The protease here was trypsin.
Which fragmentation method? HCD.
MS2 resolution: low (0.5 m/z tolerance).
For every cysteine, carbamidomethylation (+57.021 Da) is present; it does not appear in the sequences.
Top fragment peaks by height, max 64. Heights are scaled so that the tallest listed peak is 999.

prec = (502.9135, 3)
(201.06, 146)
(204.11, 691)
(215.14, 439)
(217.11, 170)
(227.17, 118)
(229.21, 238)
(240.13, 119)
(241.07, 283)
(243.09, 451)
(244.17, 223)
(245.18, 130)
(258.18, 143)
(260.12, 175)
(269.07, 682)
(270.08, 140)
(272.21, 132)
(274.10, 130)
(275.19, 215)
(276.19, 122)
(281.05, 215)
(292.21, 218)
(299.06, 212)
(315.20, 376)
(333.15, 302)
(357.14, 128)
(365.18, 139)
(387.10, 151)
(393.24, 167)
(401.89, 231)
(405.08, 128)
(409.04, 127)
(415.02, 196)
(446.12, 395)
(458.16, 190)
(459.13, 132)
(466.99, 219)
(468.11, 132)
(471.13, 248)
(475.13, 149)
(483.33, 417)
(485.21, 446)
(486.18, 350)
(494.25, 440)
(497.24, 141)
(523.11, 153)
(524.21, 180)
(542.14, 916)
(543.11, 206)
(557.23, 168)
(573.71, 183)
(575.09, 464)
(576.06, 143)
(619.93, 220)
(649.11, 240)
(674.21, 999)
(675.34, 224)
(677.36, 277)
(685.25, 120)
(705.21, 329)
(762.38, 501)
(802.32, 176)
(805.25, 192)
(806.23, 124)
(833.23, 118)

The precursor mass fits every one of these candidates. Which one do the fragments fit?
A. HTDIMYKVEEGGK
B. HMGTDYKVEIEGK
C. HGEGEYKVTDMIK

Choice B, HMGTDYKVEIEGK. Matched ions (b and y): 4 for A, 15 for B and 2 for C.

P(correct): 0.99
Peak identities: 204.11 = y2 | 241.07 = a2 | 269.07 = b2 | 333.15 = y3 | 401.89 = y7^2+ | 446.12 = y4 | 483.33 = y8^2+ | 542.14 = b5 | 543.11 = b5 M+1 | 557.23 = y5-18 | 619.93 = y11^2+ | 674.21 = y6 | 675.34 = y6 M+1 | 685.25 = y12^2+ | 705.21 = b6 | 802.32 = y7 | 833.23 = b7